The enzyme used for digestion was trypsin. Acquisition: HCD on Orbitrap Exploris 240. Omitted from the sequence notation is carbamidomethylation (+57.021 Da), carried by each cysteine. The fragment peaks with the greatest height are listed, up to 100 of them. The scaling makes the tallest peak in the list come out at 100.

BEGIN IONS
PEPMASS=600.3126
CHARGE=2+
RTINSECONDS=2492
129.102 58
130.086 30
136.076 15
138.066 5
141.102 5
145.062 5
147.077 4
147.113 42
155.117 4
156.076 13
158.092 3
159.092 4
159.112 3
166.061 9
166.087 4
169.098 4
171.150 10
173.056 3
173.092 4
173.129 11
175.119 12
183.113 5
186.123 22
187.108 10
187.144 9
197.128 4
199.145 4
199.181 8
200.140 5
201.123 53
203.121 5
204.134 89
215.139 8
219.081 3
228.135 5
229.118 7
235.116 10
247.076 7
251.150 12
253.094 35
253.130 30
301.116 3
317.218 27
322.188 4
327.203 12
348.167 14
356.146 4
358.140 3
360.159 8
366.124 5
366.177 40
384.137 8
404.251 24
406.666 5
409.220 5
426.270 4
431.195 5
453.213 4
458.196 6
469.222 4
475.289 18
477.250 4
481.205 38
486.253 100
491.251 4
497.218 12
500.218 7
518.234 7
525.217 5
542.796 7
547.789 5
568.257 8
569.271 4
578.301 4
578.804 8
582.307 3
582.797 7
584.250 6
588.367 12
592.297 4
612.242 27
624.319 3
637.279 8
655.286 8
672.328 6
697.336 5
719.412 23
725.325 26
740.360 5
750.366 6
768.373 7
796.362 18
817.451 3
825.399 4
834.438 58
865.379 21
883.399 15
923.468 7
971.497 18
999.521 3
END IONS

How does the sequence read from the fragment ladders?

The 2+ precursor ion, m/z 600.3126, has neutral mass 1198.611 Da.

y fragments, read from the C-terminus, starting with one water and one proton (19.018):
y1 147.113: +128.095 = K
y2 204.134: +57.021 = G
y3 317.218: +113.084 = L/I
y4 404.251: +87.033 = S
y5 475.289: +71.038 = A
y6 588.367: +113.078 = L/I
y7 719.412: +131.045 = M
y8 834.438: +115.026 = D
y9 971.497: +137.059 = H
Taking the last y ion from MH+ leaves 228.12 = a gap that may be D + L/I, or E + V (this step gives no order)

The b-ion series, read from the N-terminus, with a start of 1.007 (one proton):
b2 229.118: +228.111 = a gap that may be D + L/I, or E + V, or M + P (this step gives no order)
b3 366.177: +137.059 = H
b4 481.205: +115.028 = D
b5 612.242: +131.037 = M
b6 725.325: +113.083 = L/I
b7 796.362: +71.037 = A
b8 883.399: +87.037 = S
Gap from the last b ion to MH+ - H2O: 298.21 = a stretch that the mass alone does not identify

What the steps support is <228.111>HDMLASLGK; they leave the rest open. Mass does not tell L from I, so L stands for either.

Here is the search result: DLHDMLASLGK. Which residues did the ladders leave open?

228.111 = DL (calculated 228.111)
Its calculated mass is 1198.602 Da, and the precursor gives 1198.611.

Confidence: 90%
Fragment assignments: y1-H2O+ 129.10, y1-NH3+ 130.09, y1+ 147.11, y2-H2O+ 186.12, y2-NH3+ 187.11, a2+ 201.12, y2+ 204.13, int DM-CO 219.08, b2+ 229.12, int DM 247.08, int LH 251.15, int HD 253.09, y3+ 317.22, b3-H2O+ 348.17, int DML 360.16, b3+ 366.18, y4+ 404.25, int DMLA 431.20, a4+ 453.21, y5+ 475.29, y9-H2O++ 477.25, b4+ 481.21, y9++ 486.25, int LHDM 497.22, y10++ 542.80, a5+ 584.25, y6+ 588.37, b5+ 612.24, a6+ 697.34, y7+ 719.41, b6+ 725.33, a7+ 768.37, b7+ 796.36, y8+ 834.44, b8-H2O+ 865.38, b8+ 883.40, y9+ 971.50